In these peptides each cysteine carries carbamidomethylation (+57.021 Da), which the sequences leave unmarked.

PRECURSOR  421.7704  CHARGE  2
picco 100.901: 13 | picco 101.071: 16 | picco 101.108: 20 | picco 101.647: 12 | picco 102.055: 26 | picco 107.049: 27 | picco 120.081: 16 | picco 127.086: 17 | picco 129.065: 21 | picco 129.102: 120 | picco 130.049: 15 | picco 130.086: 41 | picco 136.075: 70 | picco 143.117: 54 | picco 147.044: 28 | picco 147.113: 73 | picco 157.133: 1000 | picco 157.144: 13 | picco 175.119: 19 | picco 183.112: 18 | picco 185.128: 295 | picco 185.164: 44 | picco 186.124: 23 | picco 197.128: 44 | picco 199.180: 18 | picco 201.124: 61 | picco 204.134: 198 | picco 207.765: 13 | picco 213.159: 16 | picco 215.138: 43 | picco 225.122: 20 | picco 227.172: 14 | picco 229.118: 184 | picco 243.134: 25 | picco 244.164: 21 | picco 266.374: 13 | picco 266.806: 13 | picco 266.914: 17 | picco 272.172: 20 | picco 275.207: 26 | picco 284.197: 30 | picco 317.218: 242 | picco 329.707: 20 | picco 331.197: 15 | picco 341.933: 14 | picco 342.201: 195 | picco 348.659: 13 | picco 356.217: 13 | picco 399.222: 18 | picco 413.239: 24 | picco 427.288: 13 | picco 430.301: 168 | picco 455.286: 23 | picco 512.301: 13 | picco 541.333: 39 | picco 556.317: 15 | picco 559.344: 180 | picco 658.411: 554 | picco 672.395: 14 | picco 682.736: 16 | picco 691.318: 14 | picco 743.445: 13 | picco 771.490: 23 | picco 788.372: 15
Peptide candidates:
1. AIVEILGK, probability 0.99
Modifications: none; Elemental formula: C39H71N9O11; Theoretical neutral mass: 841.5273 Da; Mass error: -1.3 ppm; Intensity explained: 84%; Cleavages seen: 7 of 7; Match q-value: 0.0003; Neutral mass: 841.526 Da; Order not fixed by the main ion series: none
Explained peaks: 157.133 a2 | 658.411 y6 | 185.128 b2 | 317.218 y3 | 204.134 y2 | 342.201 internal IVE | 229.118 internal VE | 559.344 y5 | 430.301 y4 | 129.102 y1-H2O | 147.113 y1 | 201.124 internal VE-CO | 185.164 internal IV-CO | 215.138 internal EI-CO | 130.086 y1-NH3 | 541.333 y5-H2O | 284.197 b3 | 102.055 imm E | 243.134 internal EI | 413.239 b4 | 771.490 y7 | 455.286 internal IVEI | 186.124 y2-H2O | 101.108 imm K | 225.122 internal EI-H2O | 329.707 y6(2+) | 213.159 internal IV | 356.217 internal EIL

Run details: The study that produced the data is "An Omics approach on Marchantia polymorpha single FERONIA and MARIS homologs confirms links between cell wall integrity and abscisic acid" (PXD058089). Sample organism: Marchantia polymorpha. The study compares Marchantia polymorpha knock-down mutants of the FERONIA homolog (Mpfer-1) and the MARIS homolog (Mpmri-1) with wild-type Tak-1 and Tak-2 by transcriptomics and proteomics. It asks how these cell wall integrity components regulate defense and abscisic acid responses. Experimental condition: run type: fraction series; material: thallus with rhizoids; pooled conditions: Tak-1, Tak-2, Mpfer-1, Mpmri-1; extract: strong cation exchange fractionation; fraction: SCX fraction 5. The digestion used trypsin. Instrument used: Q Exactive Plus. Fragmentation used: HCD.